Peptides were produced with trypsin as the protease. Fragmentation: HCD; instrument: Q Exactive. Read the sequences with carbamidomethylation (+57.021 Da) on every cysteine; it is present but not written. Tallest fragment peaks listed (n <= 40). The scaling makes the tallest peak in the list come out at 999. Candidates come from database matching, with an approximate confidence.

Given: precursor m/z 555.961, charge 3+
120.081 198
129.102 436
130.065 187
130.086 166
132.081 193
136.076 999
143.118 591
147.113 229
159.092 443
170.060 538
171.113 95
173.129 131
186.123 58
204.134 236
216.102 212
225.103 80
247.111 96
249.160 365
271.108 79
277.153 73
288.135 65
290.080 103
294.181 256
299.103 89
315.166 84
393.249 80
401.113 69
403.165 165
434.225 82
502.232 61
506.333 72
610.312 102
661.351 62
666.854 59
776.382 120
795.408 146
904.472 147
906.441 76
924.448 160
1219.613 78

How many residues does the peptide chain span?
Length: 15 residues.

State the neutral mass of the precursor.
The value is 1664.861 Da, the product of (m/z − 1.00728) and 3.

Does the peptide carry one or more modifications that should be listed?
No, there is none to report.

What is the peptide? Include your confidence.
GLYIDSIKDNLTEGK
Posterior probability: 0.99
Other candidates: none

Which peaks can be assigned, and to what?
  147.113 y1
  204.134 y2
  434.225 y4
  661.351 y6
  776.382 y7
  904.472 y8
  1219.613 y11
  610.312 y11++
  666.854 y12++
  171.113 b2
  129.102 y1-H2O
  130.086 y1-NH3
  186.123 y2-H2O
  315.166 y3-H2O
  143.118 a2
  249.160 int(LY-CO)
  277.153 int(LY)
  136.076 immonium Y